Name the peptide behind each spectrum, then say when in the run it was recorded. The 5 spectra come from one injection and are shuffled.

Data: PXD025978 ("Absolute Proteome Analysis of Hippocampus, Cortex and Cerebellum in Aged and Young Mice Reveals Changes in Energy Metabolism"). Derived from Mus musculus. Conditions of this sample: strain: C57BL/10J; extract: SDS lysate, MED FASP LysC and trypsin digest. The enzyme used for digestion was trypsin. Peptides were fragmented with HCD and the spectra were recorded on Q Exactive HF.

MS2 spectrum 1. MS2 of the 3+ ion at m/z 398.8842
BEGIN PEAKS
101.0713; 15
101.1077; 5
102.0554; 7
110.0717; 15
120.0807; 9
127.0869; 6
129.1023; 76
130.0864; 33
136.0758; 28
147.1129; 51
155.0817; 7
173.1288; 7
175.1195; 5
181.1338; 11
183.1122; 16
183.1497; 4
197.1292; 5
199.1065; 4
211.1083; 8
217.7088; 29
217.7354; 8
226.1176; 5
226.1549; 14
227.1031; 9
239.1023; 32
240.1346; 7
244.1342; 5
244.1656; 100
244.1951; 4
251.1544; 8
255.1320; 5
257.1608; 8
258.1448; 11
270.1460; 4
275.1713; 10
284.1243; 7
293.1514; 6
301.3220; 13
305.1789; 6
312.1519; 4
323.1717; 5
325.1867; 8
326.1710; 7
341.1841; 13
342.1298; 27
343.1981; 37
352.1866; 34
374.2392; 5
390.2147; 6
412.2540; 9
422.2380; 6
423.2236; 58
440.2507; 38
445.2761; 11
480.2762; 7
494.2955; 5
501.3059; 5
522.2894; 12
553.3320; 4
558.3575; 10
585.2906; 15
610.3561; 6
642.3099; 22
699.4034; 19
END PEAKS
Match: KDVPLGPEDPK - 99%
Ions assigned: 244.1656: y2, 129.1023: y1-H2O, 423.2236: b4-NH3, 147.1129: y1, 440.2507: b4, 343.1981: b3, 130.0864: y1-NH3, 342.1298: int(PED), 642.3099: y6, 585.2906: y5, 226.1549: y2-H2O, 341.1841: y3-H2O, 412.2540: a4, 227.1031: b2-NH3, 325.1867: b3-H2O, 326.1710: b3-NH3, 155.0817: int(GP), 102.0554: immonium E, 284.1243: int(GPE), 293.1514: y5 2+, 127.0869: int(GP-CO), 610.3561: b6, 422.2380: b4-H2O, 197.1292: int(VP), 101.1077: a1, 226.1176: b2-H2O, 553.3320: b5
Retention time: 32.5 min

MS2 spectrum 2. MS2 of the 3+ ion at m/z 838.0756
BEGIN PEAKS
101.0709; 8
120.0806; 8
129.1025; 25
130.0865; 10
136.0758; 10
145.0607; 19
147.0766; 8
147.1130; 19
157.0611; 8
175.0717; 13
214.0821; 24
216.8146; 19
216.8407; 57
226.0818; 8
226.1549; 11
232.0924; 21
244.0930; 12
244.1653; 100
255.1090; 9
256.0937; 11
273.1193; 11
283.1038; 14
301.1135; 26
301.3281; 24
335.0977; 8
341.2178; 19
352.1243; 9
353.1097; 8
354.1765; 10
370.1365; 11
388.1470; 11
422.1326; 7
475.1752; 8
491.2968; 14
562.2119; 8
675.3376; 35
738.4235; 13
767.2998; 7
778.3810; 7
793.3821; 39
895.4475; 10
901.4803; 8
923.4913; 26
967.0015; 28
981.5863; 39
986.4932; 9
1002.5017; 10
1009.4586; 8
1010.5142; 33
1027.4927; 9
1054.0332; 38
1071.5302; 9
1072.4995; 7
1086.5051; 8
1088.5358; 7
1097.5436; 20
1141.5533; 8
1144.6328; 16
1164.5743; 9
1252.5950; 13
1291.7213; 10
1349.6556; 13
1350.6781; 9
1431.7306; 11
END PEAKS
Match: SGSSSSSSGNPASQFYPQSRGLVPK - 99%
Ions assigned: 244.1653: y2, 981.5863: y9, 1054.0332: y20 2+, 1010.5142: y19 2+, 967.0015: y18 2+, 923.4913: y17 2+, 301.1135: b4-H2O, 129.1025: y1-H2O, 214.0821: b3-H2O, 232.0924: b3, 1097.5436: y21 2+, 145.0607: b2, 147.1130: y1, 1144.6328: y10, 491.2968: y9 2+, 175.0717: int(SS), 388.1470: b5-H2O, 226.1549: y2-H2O, 136.0758: immonium Y, 1291.7213: y11, 130.0865: y1-NH3, 157.0611: int(SS-H2O), 147.0766: int(SS-CO), 120.0806: immonium F, 101.0709: immonium Q, 562.2119: b7-H2O, 475.1752: b6-H2O, 1088.5358: y21-H2O 2+
Retention time: 62.9 min

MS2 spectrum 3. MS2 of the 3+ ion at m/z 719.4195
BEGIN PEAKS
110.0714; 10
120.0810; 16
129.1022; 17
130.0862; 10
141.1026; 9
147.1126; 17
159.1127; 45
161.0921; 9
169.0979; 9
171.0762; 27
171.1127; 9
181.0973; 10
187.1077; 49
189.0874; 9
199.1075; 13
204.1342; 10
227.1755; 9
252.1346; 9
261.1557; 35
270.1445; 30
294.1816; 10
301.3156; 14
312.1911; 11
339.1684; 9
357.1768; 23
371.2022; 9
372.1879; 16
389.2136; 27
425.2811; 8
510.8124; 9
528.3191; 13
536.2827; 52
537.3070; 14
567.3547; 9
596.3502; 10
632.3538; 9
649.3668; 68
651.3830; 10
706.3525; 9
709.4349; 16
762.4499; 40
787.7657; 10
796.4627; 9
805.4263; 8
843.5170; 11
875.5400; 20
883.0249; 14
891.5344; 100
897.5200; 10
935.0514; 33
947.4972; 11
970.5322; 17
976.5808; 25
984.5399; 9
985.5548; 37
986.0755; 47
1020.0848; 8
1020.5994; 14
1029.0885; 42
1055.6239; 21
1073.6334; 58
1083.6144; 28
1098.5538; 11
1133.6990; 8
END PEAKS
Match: VSTSPLTRQLPTLILFQGGK - 99%
Ions assigned: 891.5344: y16 2+, 649.3668: y6, 1073.6334: y10, 536.2827: y5, 187.1077: b2, 159.1127: a2, 1029.0885: y19 2+, 762.4499: y7, 261.1557: y3, 935.0514: y17 2+, 270.1445: b3-H2O, 1083.6144: b10, 389.2136: y4, 171.0762: int(ST-H2O), 976.5808: y9, 357.1768: b4-H2O, 1055.6239: y10-H2O, 875.5400: y8, 970.5322: b9, 147.1126: y1, 129.1022: y1-H2O, 372.1879: y4-NH3, 709.4349: int(PLTRQL), 120.0810: immonium F, 883.0249: y16-NH3 2+, 199.1075: int(PT), 528.3191: y10-H2O 2+, 312.1911: int(PLT), 294.1816: int(PLT-H2O), 204.1342: y2, 130.0862: y1-NH3, 596.3502: int(PLTRQ), 181.0973: int(PT-H2O), 189.0874: int(ST), 169.0979: b2-H2O, 171.1127: int(PT-CO), 227.1755: int(LI), 371.2022: y4-H2O, 632.3538: b12-H2O 2+, 161.0921: int(ST-CO), 1020.0848: y19-H2O 2+
Retention time: 104.1 min

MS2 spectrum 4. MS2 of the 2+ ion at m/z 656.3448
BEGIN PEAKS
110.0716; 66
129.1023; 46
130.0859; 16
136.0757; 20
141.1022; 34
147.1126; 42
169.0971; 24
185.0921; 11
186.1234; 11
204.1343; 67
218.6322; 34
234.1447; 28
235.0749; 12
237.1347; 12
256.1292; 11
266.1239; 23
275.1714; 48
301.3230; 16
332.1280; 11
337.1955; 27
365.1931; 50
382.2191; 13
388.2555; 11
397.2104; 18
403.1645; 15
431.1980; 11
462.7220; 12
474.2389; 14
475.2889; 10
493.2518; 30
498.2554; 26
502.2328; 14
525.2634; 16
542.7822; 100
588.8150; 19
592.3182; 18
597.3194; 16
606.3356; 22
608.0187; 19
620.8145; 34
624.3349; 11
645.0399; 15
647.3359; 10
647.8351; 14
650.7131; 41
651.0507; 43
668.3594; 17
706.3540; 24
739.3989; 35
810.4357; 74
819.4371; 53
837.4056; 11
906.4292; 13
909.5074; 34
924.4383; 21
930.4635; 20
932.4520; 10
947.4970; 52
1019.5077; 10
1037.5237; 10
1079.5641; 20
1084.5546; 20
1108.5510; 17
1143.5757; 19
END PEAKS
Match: GAVHQLCQSLAGK - 99%
Ions assigned: 542.7822: y10 2+, 204.1343: y2, 110.0716: immonium H, 819.4371: y8, 947.4970: y9, 365.1931: b4, 275.1714: y3, 129.1023: y1-H2O, 147.1126: y1, 493.2518: b5, 337.1955: a4, 706.3540: y7, 266.1239: int(HQ), 606.3356: b6, 924.4383: b9, 930.4635: y9-NH3, 1084.5546: y10, 592.3182: y11 2+, 1108.5510: b11, 130.0859: y1-NH3, 647.8351: parent-NH3 2+, 906.4292: b9-H2O, 237.1347: int(VH), 462.7220: b9 2+, 837.4056: b8, 388.2555: y4, 186.1234: y2-H2O, 475.2889: y5, 647.3359: parent-H2O 2+, 1037.5237: b10, 1019.5077: b10-H2O
Retention time: 43.9 min

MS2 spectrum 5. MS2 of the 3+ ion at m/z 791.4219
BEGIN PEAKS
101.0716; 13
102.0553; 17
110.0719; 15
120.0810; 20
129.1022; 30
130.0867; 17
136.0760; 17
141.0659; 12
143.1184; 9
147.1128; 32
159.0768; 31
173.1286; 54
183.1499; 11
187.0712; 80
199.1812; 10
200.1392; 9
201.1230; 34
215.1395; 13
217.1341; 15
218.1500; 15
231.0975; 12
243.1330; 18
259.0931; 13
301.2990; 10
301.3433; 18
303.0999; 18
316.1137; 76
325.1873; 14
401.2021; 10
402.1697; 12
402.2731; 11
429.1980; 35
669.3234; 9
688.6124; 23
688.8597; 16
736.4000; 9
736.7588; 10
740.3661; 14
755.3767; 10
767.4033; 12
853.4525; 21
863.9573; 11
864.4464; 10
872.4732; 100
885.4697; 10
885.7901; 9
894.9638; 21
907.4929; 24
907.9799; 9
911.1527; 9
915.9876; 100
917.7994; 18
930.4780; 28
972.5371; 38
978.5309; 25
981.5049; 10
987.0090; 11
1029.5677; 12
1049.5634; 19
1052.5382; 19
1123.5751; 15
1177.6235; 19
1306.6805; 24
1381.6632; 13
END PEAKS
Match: GEELLSPLNLEQAAYARDALAK - 99%
Ions assigned: 915.9876: y17 2+, 872.4732: y16 2+, 187.0712: b2, 316.1137: b3, 972.5371: y18 2+, 429.1980: b4, 201.1230: y2-NH3, 147.1128: y1, 159.0768: a2, 129.1022: y1-H2O, 978.5309: y9, 907.4929: y8, 1306.6805: y12, 1177.6235: y11, 1049.5634: y10, 243.1330: int(EL), 136.0760: immonium Y, 130.0867: y1-NH3, 102.0553: immonium E, 218.1500: y2, 325.1873: int(PLN), 215.1395: int(EL-CO), 101.0716: immonium Q, 259.0931: int(EE), 767.4033: y14 2+, 231.0975: int(EE-CO), 863.9573: y16-NH3 2+, 402.2731: y4, 401.2021: a4, 200.1392: y2-H2O
Apparently also in the isolation window: TVEEAAQLALDYMK, charge 2, m/z 791.39; its peaks: 669.3234: y5, 740.3661: y6, 853.4525: y7, 981.5049: y8, 1052.5382: y9, 1123.5751: y10, 1381.6632: y12
Retention time: 99.6 min